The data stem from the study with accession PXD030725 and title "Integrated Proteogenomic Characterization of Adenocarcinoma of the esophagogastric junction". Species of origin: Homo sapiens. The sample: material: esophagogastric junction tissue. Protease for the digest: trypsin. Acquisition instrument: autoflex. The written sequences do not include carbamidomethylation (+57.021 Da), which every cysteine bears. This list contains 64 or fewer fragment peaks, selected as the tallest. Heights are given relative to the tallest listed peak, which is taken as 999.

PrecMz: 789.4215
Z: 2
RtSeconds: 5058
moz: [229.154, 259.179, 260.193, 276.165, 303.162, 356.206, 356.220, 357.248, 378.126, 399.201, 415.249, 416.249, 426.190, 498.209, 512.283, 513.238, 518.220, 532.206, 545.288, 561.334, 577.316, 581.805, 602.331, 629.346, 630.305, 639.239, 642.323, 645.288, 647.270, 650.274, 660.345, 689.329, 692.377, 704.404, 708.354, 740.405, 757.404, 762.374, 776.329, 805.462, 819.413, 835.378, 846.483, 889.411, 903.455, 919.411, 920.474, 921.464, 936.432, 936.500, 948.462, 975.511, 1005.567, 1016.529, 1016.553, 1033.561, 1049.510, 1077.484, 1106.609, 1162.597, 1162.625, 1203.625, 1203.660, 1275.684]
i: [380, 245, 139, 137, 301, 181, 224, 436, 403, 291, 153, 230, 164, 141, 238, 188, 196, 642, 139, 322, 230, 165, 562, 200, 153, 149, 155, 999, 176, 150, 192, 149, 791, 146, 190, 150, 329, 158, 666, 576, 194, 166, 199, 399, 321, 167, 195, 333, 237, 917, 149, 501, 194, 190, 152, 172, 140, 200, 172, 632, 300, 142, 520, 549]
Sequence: ILTSVDQYLELIGN
Reliability: very high
Modified residues: none; Elemental formula: C71H116N16O24; Monoisotopic mass: 1576.8348 Da; Precursor error: -4.0 ppm; Bond coverage: 7 of 13; Observed mass: 1576.828 Da; Residues whose order the peaks leave open: I1-S4, V5-D6, I12-N14
Fragment assignments:
* 303.162 = y3
* 416.249 = y4
* 545.288 = y5
* 415.249 = b4
* 629.346 = b6
* 757.404 = b7
* 920.474 = b8
* 1033.561 = b9
* 1162.597 = b10
* 1275.684 = b11
* 903.455 = b8-NH3
* 1016.529 = b9-NH3